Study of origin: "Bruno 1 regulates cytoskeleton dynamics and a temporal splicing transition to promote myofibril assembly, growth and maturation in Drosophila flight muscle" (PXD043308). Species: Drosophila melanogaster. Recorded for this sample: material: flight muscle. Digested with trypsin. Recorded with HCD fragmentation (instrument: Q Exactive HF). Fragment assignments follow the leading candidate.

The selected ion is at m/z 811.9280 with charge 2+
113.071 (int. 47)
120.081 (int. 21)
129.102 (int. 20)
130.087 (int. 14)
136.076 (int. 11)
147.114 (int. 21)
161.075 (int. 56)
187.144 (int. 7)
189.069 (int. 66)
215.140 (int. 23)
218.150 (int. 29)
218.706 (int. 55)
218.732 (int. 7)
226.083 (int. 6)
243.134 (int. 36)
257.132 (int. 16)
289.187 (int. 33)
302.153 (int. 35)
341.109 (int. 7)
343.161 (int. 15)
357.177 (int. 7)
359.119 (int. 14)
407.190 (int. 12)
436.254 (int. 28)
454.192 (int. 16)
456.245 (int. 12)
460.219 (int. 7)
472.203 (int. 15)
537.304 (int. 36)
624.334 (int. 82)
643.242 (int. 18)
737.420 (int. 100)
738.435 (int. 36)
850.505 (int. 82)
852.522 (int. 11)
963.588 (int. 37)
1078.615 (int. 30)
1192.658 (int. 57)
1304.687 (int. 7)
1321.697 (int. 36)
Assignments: y1 (147.114) | y2 (218.150) | y3 (289.187) | y4 (436.254) | y5 (537.304) | y6 (624.334) | y7 (737.420) | y8 (850.505) | y9 (963.588) | y10 (1078.615) | y11 (1192.658) | y12 (1321.697) | b2 (189.069) | b3 (302.153) | y1-H2O (129.102) | y1-NH3 (130.087) | b6-NH3 (643.242) | a2 (161.075) | internal LE-CO (215.140) | internal LE (243.134) | internal END-H2O (341.109) | internal NDL (343.161) | internal LEN (357.177) | internal END (359.119) | internal STFA (407.190) | internal NDLL (456.245) | internal LEND (472.203) | imm. F (120.081)
Possible sequences:
* GMLENDLLLSTFAAK (99%)
Mods: none
Formula: C72H119N17O23S
Calculated monoisotopic mass: 1621.8385 Da
Mass error: +1.8 ppm
Matched intensity: 81%
Bond coverage: 13 of 14
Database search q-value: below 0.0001
Taxon: Drosophila melanogaster